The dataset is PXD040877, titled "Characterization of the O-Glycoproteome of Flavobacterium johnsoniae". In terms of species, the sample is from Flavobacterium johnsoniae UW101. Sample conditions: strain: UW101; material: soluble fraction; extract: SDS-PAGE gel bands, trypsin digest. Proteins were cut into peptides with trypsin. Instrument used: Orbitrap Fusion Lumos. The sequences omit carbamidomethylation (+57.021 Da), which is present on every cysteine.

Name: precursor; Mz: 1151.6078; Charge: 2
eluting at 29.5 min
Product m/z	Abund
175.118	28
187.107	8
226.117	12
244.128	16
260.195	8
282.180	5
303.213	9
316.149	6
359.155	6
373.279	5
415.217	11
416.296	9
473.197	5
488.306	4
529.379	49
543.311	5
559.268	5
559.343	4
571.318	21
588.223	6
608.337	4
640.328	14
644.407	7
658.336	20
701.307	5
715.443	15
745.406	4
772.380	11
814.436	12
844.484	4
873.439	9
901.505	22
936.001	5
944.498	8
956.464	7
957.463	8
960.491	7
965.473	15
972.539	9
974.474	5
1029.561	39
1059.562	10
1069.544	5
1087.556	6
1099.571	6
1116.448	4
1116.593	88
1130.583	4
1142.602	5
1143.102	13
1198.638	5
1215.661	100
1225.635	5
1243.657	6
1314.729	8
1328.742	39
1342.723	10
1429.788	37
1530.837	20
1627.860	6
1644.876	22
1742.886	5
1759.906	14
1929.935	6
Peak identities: -
Ranking: none found
Observed mass: 2301.201 Da